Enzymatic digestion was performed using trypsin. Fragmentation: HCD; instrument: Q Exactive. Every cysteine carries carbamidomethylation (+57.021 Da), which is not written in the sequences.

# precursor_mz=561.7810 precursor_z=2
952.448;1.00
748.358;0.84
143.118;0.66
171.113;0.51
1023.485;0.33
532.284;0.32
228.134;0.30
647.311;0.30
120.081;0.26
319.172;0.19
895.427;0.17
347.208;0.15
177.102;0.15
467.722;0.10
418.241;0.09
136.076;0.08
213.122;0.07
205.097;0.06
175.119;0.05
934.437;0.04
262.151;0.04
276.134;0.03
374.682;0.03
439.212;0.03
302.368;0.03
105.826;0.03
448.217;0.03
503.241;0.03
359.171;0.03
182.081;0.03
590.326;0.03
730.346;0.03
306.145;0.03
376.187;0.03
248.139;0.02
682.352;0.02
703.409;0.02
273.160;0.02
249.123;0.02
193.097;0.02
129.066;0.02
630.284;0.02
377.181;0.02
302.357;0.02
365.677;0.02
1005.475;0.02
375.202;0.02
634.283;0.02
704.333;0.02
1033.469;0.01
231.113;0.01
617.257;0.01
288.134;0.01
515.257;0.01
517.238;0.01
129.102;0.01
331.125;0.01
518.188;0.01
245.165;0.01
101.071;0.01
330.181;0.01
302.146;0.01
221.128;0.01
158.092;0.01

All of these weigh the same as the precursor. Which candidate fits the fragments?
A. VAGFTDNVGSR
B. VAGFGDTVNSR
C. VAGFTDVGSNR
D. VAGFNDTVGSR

Option A. The b and y ions that match come to 15 for A, 12 for B, 13 for C and 13 for D.

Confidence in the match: confident
Fragment annotation: {"y1": 175.119, "y2": 262.151, "y3": 319.172, "y4": 418.241, "y5": 532.284, "y6": 647.311, "y7": 748.358, "y7^2": 374.682, "y8": 895.427, "y8^2": 448.217, "y9": 952.448, "y10": 1023.485, "b2": 171.113, "b3": 228.134, "b4": 375.202, "y1-17": 158.092, "y3-17": 302.146, "y5-17": 515.257, "y6-17": 630.284, "y7-18": 730.346, "y7-18^2": 365.677, "y8-18^2": 439.212, "y9-18": 934.437, "y9-18^2": 467.722, "y10-18": 1005.475, "y10-18^2": 503.241, "a2": 143.118, "a4": 347.208, "AG-28 internal": 101.071, "AG internal": 129.066, "GF-28 internal": 177.102, "GF internal": 205.097, "FT-28 internal": 221.128, "FT-18 internal": 231.113, "FT internal": 249.123, "AGF internal": 276.134, "GFT-18 internal": 288.134, "GFT internal": 306.145, "TDN internal": 331.125, "AGFT internal": 377.181, "immonium F": 120.081}